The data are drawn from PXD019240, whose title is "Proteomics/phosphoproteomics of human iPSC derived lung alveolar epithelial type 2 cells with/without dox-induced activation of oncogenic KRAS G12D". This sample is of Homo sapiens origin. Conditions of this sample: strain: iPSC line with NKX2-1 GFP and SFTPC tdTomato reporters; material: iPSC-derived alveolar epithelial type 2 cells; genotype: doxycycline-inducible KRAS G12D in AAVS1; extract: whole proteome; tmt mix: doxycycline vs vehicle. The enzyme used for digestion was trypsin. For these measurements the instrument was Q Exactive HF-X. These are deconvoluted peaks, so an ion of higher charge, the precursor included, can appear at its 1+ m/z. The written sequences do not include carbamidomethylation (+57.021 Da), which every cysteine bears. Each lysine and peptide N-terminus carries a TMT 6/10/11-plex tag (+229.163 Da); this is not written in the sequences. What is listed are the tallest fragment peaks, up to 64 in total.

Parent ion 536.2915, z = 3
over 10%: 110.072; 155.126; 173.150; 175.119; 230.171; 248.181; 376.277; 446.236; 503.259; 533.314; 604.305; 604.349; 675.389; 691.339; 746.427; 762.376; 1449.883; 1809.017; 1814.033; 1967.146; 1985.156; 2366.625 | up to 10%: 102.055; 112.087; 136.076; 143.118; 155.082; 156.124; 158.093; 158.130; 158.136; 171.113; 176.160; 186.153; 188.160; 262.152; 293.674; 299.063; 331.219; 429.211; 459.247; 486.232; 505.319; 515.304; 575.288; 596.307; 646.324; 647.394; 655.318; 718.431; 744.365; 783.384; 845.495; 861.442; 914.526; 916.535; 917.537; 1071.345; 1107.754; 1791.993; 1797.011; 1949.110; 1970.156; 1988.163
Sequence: TTTAAAVASTGPSSR - 99%
Modifications: only the fixed ones
Elemental formula: C63[13C]4H116N19[15N]O25
Monoisotopic mass: 1605.8525 Da
Error: +0.1 ppm
Matched intensity: 62%
Bond coverage: 12 of 14
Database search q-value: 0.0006
From protein: Microtubule-associated protein 4 (MAP4, P27816)
Organism: Homo sapiens
Neutral mass: 1605.853 Da
Order not fixed by the main ion series: P12-S13
Annotation:
m/z 112.087: imm(R-NH3)
m/z 143.118: internal-AV-CO
m/z 155.082: internal-GP
m/z 158.093: y(1)-NH3
m/z 171.113: internal-AV
m/z 175.119: y(1)
m/z 230.171: cleaved tag
m/z 262.152: y(2)
m/z 331.219: b(1)
m/z 429.211: y(4)-NH3
m/z 446.236: y(4)
m/z 486.232: y(5)-NH3
m/z 503.259: y(5)
m/z 505.319: a(3)
m/z 515.304: b(3)-H2O
m/z 533.314: b(3)
m/z 604.305: y(6)
m/z 604.349: b(4)
m/z 647.394: a(5)
m/z 675.389: b(5)
m/z 691.339: y(7)
m/z 718.431: a(6)
m/z 744.365: y(8)-H2O
m/z 746.427: b(6)
m/z 762.376: y(8)
m/z 845.495: b(7)
m/z 861.442: y(9)
m/z 916.535: b(8)
m/z 917.537: b(8) isotope